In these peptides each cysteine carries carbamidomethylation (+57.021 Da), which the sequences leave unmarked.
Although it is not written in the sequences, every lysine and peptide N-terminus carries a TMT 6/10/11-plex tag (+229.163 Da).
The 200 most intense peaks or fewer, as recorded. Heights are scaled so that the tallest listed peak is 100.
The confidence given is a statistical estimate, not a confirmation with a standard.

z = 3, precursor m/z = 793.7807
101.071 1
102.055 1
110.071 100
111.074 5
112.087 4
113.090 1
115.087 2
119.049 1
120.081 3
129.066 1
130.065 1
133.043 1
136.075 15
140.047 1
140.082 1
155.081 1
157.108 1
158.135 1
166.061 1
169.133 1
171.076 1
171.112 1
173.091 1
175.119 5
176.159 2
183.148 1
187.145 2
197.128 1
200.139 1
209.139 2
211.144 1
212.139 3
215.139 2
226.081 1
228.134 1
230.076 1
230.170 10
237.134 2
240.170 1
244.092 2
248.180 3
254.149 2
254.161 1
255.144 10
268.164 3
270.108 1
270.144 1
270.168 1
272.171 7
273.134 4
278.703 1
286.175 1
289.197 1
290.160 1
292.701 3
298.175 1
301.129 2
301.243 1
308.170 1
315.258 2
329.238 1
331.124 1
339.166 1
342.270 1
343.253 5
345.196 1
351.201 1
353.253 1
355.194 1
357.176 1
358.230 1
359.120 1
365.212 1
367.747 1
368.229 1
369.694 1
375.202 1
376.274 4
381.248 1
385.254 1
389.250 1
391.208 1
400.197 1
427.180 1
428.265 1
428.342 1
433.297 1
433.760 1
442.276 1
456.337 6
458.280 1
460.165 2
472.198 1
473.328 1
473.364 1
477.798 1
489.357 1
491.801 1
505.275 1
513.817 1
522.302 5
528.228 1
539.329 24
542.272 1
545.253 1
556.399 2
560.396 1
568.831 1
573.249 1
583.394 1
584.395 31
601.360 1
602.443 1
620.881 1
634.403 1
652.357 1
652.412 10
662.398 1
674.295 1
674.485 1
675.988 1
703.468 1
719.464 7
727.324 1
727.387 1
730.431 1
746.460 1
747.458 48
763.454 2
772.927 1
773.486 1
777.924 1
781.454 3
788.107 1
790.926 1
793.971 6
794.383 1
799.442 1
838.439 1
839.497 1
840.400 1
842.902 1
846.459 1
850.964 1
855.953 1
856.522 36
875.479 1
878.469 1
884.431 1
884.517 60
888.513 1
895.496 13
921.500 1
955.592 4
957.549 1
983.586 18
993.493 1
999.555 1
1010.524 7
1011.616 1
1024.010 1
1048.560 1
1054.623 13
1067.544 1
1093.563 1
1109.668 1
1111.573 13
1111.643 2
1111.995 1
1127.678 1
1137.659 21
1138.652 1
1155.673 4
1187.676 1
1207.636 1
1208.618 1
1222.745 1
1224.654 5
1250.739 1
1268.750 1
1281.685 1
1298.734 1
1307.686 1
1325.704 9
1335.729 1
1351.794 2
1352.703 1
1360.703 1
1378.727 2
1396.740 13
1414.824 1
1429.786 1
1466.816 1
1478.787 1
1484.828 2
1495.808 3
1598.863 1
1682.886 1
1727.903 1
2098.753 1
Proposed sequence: LLQYHVATLTDNEIPGLPR
Confidence: confident, 99%
Close rivals: none
Modifications: only the fixed ones; Calculated monoisotopic mass: 2378.3161 Da; Mass error: +1.8 ppm; Intensity explained: 86%; Backbone bonds with an ion: 18 of 18; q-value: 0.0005; From protein: DNA-directed RNA polymerase subunit (NEMVEDRAFT_v1g229643, A7S8F9); Taxon: Nematostella vectensis; Measured neutral mass: 2378.320 Da; Residues whose order the peaks leave open: none
Fragment matches: 101.071 = imm. Q | 102.055 = imm. E | 110.071 = imm. H | 111.074 = imm. H 13C | 112.087 = imm. R-NH3 | 113.090 = imm. R-NH3 13C | 136.075 = imm. Y | 155.081 = PG internal | 157.108 = y1-H2O | 171.112 = VA internal | 173.091 = AT internal | 175.119 = y1 | 183.148 = IP-CO internal | 187.145 = TL-CO internal | 197.128 = TL-H2O internal | 209.139 = HV-CO internal | 211.144 = IP internal | 215.139 = TL internal | 226.081 = NE-H2O internal | 230.076 = DN internal | 230.170 = cleaved tag | 237.134 = HV internal | 244.092 = NE internal | 254.161 = y2-H2O | 255.144 = y2-NH3 | 268.164 = IPG internal | 270.168 = y5++ | 272.171 = y2 | 273.134 = YH-CO internal | 286.175 = ATL internal | 301.129 = YH internal | 308.170 = HVA internal | 315.258 = a1 | 331.124 = TDN internal | 339.166 = NEI-H2O internal | 343.253 = b1 | 357.176 = NEI internal | 359.120 = DNE internal | 368.229 = y3-NH3 | 381.248 = IPGL internal | 385.254 = y3 | 400.197 = YHV internal | 428.342 = a2 | 433.760 = b5-H2O++ | 442.276 = y4 | 456.337 = b2 | 460.165 = TDNE internal | 522.302 = y5-NH3 | 539.329 = y5 | 542.272 = LQYH internal | 556.399 = a3 | 584.395 = b3 | 652.412 = y6 | 719.464 = a4 | 730.431 = b4-NH3 | 747.458 = b4 | 781.454 = y7 | 788.107 = p-NH3+++ | 790.926 = b12-H2O++ | 855.953 = b13-NH3++ | 856.522 = a5 | 878.469 = y8-NH3 | 884.517 = b5 | 895.496 = y8 | 955.592 = a6 | 983.586 = b6 | 993.493 = y9-NH3 | 1010.524 = y9 | 1054.623 = b7 | 1093.563 = y10-H2O | 1111.573 = y10 | 1127.678 = a8 | 1137.659 = b8-H2O | 1155.673 = b8 | 1207.636 = y11-NH3 | 1224.654 = y11 | 1250.739 = b9-H2O | 1268.750 = b9 | 1307.686 = y12-H2O | 1325.704 = y12 | 1351.794 = b10-H2O | 1378.727 = y13-H2O | 1396.740 = y13 | 1466.816 = b11-H2O | 1478.787 = y14-NH3 | 1484.828 = b11 | 1495.808 = y14 | 1598.863 = b12 | 1727.903 = b13

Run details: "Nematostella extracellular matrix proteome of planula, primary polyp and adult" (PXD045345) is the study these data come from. Organism(s): Nematostella vectensis. The proteins underwent trypsin digestion. Run on Q Exactive.